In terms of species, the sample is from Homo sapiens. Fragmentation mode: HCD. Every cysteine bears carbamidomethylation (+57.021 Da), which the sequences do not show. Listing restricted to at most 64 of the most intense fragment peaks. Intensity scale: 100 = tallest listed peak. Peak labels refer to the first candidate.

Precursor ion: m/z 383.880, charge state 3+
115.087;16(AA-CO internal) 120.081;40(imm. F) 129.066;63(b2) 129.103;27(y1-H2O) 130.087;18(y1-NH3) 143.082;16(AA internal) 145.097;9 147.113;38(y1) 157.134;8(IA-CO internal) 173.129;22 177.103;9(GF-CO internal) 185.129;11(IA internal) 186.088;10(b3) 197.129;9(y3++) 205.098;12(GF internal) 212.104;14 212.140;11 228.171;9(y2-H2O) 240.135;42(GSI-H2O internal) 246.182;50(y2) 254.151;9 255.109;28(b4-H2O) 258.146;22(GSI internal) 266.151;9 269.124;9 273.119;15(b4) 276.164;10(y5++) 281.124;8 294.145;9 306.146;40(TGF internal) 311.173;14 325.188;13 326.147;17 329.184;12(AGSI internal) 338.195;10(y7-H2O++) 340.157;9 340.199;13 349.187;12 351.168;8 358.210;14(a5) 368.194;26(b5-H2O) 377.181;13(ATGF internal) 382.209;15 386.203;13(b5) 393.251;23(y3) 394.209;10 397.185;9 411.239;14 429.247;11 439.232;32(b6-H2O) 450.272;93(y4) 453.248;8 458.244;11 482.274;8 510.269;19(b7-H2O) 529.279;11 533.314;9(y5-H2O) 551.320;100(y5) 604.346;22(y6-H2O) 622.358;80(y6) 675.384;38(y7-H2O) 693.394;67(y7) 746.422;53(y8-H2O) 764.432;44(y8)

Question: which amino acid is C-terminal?
K = lysine.

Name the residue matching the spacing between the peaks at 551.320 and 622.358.
The spacing of 71.038 matches alanine (A), whose residue mass is 71.037.

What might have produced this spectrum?
GAGSIAAATGFVK
Probability correct: 99%

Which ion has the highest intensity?
The ion y5 accounts for m/z 551.320: the last 5 residues (TGFVK), charge 1+.